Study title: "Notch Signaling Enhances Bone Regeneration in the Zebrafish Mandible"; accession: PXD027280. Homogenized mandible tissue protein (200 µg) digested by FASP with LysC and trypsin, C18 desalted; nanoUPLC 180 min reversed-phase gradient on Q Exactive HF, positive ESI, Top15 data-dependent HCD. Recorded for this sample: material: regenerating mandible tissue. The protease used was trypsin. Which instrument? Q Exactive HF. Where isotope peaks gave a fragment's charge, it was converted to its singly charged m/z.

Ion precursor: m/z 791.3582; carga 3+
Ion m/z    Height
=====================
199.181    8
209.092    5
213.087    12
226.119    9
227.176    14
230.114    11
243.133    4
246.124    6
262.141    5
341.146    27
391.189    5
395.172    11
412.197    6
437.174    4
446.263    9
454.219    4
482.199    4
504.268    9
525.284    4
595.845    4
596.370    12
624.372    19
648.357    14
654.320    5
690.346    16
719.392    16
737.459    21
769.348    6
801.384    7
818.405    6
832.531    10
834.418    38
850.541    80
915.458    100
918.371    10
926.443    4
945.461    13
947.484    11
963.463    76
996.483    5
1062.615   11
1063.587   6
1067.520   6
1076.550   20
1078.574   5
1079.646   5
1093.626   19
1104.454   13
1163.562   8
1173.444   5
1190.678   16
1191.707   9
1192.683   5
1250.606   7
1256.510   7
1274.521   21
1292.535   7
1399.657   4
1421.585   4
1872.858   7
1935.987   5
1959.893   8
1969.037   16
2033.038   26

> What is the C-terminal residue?
K, that is, lysine.

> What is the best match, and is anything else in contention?
EPWSPSHDWSTFPQWLEDK
Probability: 0.99

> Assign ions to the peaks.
{"209.092": "b2-H2O", "262.141": "y2", "395.172": "b3-H2O", "412.197": "internal-PQW", "482.199": "b4-H2O", "504.268": "y4", "525.284": "internal-PQWL", "690.346": "y5", "769.348": "internal-PQWLED", "801.384": "y6-NH3", "818.405": "y6", "915.458": "y7", "918.371": "b8-H2O", "1104.454": "b9-H2O", "1250.606": "y10", "1292.535": "b11-H2O", "1872.858": "y15", "1959.893": "y16"}

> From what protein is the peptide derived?
Carboxymethylenebutenolidase homolog (cmbl, A7MBU9), residues 82 to 100.

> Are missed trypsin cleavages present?
The peptide contains none.